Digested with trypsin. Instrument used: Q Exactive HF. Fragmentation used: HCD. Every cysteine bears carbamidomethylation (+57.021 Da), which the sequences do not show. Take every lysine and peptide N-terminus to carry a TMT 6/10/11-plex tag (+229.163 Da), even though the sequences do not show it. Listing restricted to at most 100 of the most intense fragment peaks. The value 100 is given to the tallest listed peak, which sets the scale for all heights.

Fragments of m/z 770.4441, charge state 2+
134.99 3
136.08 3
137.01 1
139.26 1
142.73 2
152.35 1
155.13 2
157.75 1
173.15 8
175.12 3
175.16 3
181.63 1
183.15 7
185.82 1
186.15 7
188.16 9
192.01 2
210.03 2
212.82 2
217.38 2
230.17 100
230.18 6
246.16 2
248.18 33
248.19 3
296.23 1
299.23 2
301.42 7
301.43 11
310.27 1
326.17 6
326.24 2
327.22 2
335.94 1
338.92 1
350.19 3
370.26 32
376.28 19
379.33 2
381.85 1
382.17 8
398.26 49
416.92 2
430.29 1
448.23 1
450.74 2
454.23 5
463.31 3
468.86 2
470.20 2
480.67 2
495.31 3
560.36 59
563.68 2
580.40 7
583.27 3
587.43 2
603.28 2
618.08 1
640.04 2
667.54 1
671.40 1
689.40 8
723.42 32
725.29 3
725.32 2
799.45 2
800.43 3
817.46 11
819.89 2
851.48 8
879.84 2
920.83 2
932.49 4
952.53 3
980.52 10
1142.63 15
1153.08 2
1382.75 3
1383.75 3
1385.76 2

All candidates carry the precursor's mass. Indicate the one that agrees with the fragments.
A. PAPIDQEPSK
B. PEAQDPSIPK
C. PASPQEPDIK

Option A: PAPIDQEPSK. Matched ions (b and y): 13 for A, 2 for B and 4 for C.

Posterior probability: 99%
Annotated peaks:
m/z 230.17: whole tag
m/z 299.23: a1
m/z 326.17: PID internal
m/z 327.22: b1
m/z 370.26: a2
m/z 376.28: y1
m/z 398.26: b2
m/z 454.23: PIDQ internal
m/z 463.31: y2
m/z 495.31: b3
m/z 560.36: y3
m/z 583.27: PIDQE internal
m/z 671.40: y4-18
m/z 689.40: y4
m/z 723.42: b5
m/z 799.45: y5-18
m/z 800.43: y5-17
m/z 817.46: y5
m/z 851.48: b6
m/z 932.49: y6
m/z 952.53: a7
m/z 980.52: b7
m/z 1142.63: y8